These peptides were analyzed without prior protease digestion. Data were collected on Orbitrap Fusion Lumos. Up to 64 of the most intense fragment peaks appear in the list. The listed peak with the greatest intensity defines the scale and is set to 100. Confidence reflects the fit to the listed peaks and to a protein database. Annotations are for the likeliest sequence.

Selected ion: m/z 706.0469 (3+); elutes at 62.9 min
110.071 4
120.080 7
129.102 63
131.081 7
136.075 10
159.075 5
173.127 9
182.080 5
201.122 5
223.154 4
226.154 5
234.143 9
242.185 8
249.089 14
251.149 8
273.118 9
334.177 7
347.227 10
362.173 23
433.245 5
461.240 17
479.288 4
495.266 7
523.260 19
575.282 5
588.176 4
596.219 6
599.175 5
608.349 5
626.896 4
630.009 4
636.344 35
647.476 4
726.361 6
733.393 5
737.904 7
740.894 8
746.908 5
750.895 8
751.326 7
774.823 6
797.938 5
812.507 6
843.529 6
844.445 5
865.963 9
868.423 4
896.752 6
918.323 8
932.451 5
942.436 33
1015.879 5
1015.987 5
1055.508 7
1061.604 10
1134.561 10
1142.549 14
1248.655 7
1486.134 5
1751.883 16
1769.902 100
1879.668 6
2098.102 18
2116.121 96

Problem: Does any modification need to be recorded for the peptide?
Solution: No, none to report.

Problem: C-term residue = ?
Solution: S, that is, serine.

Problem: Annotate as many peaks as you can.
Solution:
* 234.143 = y2 +KS
* 347.227 = y3 +L
* 726.361 = y6 +TYD
* 942.436 = y8 +SE
* 1142.549 = y10 +SI
* 740.894 = y13++ +PKL
* 865.963 = y15++ +HL
* 159.075 = b2 +SA
* 273.118 = b3 +N
* 523.260 = b5 +LH
* 636.344 = b6 +L
* 733.393 = b7 +P
* 1061.604 = b10 +KLS
* 1769.902 = b16
* 1751.883 = b16-H2O
* 131.081 = a2
* 495.266 = a5
* 608.349 = a6
* 2116.121 = prec
* 173.127 = internal LS-CO
* 201.122 = internal LS
* 223.154 = internal LH-CO
* 226.154 = internal PK
* 242.185 = internal KL
* 251.149 = internal LH
* 110.071 = imm H
* 136.075 = imm Y

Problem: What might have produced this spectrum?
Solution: SANLHLPKLSISETYDLKS - 99%

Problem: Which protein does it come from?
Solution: Alpha-1-antiproteinase (SERPINA1, P34955, Bos taurus), residues 305 to 323.